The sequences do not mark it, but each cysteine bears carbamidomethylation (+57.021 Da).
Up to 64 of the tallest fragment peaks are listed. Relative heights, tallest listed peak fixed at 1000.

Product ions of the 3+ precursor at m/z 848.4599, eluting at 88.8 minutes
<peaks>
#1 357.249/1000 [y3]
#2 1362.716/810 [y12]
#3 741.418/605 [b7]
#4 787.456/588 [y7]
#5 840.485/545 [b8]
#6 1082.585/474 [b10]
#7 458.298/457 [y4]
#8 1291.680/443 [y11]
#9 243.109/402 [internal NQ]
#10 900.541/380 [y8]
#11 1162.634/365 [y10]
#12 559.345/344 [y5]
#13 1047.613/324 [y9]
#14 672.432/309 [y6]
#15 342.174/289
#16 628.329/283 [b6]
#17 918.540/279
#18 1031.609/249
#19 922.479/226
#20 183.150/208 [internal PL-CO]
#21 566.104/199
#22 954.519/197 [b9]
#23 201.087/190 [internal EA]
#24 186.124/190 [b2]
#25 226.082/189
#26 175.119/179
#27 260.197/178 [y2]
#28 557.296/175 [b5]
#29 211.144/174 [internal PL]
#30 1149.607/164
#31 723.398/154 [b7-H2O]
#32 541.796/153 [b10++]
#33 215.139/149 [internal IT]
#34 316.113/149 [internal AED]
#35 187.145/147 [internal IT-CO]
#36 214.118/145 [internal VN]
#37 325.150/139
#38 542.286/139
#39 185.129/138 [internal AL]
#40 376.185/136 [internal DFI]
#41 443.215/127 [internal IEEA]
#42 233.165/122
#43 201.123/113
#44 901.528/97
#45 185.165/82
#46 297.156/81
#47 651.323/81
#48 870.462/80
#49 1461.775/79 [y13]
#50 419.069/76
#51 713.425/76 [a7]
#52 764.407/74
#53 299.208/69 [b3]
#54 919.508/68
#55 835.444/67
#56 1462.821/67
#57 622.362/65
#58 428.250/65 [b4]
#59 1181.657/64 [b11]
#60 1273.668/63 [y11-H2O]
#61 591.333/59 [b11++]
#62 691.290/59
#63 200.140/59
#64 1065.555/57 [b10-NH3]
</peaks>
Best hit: GKIEEALVNQVAEDFIDITTPLK
Assignment confidence: 0.99
Modifications: none; Elemental formula: C114H187N27O38; Precursor error: +1.9 ppm; Matched intensity: 76%; Bond coverage: 20 of 22; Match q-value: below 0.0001; Observed mass: 2542.358 Da; Stretches of unproven order: G1-K2, L22-K23

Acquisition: Sample source (organism): Dreissena polymorpha. Digestion protease: trypsin. MS instrument: Q Exactive.